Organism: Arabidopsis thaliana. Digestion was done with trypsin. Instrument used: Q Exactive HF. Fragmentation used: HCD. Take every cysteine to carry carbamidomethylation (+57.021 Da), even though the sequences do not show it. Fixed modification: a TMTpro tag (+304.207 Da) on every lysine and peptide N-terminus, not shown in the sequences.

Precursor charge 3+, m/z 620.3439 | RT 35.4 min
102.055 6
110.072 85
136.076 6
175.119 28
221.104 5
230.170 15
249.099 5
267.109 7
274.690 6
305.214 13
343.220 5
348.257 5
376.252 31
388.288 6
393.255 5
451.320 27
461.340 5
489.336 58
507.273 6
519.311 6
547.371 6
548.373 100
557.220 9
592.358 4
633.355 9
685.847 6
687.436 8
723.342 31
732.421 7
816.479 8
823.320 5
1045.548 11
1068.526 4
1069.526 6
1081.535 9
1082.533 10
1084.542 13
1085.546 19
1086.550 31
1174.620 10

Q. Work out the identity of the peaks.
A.
* 451.320 = y1
* 548.373 = y2
* 274.690 = y2²⁺
* 343.220 = y3²⁺
* 685.847 = y9²⁺
* 376.252 = b1
* 489.336 = b2
* 687.436 = b4
* 816.479 = b5
* 1045.548 = b7
* 348.257 = a1
* 461.340 = a2
* 249.099 = internal EH-H2O
* 267.109 = internal EH
* 557.220 = internal PTEND
* 102.055 = imm(E)
* 110.072 = imm(H)
* 305.214 = whole tag

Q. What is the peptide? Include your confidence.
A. ALPTENDEHPK 99%

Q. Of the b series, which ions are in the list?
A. b1, b2, b4, b5 and b7.